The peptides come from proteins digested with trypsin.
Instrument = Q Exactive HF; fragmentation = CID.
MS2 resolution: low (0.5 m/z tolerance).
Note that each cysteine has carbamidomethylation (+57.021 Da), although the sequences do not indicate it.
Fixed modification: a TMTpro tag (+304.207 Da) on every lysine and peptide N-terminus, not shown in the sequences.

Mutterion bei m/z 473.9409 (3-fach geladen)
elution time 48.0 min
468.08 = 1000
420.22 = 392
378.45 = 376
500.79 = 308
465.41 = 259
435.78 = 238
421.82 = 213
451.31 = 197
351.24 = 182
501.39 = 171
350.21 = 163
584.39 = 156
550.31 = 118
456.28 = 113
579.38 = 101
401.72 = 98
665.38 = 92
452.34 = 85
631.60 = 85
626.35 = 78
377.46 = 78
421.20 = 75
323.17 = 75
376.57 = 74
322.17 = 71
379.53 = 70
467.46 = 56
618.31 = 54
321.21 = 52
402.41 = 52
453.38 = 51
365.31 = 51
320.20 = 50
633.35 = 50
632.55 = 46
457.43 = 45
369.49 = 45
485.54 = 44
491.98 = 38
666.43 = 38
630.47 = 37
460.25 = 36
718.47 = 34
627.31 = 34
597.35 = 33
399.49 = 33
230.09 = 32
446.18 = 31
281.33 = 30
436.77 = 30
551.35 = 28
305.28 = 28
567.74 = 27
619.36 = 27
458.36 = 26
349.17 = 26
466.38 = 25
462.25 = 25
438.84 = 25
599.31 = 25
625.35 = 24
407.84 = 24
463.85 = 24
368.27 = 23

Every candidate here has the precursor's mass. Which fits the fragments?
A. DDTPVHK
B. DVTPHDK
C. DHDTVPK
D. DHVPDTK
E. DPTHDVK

E (DPTHDVK).

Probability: 0.99
Ion assignments:
mz,ion
468.08,prec-18^3+
420.22,b1
378.45,b4^2+
500.79,y6^2+
435.78,b5^2+
451.31,y1
550.31,y2
401.72,y4^2+
665.38,y3
421.20,b1 iso1
618.31,b3
666.43,y3 iso1
551.35,y2 iso1
619.36,b3 iso1